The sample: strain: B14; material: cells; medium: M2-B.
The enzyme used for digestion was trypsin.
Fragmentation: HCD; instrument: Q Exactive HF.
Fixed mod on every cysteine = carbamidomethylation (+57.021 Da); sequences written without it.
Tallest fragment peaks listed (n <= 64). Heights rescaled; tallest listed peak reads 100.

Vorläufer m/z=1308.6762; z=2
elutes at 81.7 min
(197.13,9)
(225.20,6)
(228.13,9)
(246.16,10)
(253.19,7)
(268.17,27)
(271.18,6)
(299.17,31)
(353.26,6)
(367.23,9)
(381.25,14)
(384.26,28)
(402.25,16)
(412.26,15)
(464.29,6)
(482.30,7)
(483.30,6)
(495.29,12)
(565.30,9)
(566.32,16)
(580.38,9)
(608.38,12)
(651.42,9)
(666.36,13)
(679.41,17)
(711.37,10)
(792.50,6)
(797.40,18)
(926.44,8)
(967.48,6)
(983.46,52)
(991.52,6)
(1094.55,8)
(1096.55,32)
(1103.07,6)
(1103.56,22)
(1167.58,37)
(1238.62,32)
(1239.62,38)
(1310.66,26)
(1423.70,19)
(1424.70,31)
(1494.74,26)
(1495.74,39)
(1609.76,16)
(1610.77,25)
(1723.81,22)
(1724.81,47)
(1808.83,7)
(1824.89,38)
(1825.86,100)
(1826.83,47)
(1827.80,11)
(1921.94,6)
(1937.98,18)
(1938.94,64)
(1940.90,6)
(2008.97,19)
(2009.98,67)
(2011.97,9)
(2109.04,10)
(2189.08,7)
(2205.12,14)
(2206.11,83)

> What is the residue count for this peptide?
Its length is 27 residues.

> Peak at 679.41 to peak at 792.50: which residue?
The spacing comes out at 113.09. That corresponds to leucine or isoleucine (L/I), residue mass 113.08.

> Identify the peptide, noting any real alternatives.
ALGGLPVALTNDANAAALGEMTYGVAR (confidence 99%)

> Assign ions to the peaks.
m/z 246.16: y2
m/z 402.25: y4
m/z 666.36: y6
m/z 797.40: y7
m/z 926.44: y8
m/z 983.46: y9
m/z 1096.55: y10
m/z 1167.58: y11
m/z 1238.62: y12
m/z 1423.70: y14
m/z 1494.74: y15
m/z 1609.76: y16
m/z 1723.81: y17
m/z 2008.97: y20
m/z 299.17: b4
m/z 412.26: b5
m/z 608.38: b7
m/z 679.41: b8
m/z 792.50: b9
m/z 271.18: a4
m/z 384.26: a5
m/z 580.38: a7
m/z 651.42: a8
m/z 228.13: int(LGG)
m/z 268.17: int(GLP)
m/z 367.23: int(GLPV)
m/z 381.25: int(LPVA)
m/z 482.30: int(PVALT)
m/z 1239.62: y12 iso1
m/z 1424.70: y14 iso1
m/z 1495.74: y15 iso1
m/z 1610.77: y16 iso1

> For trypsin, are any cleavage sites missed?
Missed cleavages: none.

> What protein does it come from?
Glucokinase (glcK, D8DZL8), residues 109 to 135.

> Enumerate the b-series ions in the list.
b4, b5, b7, b8 and b9.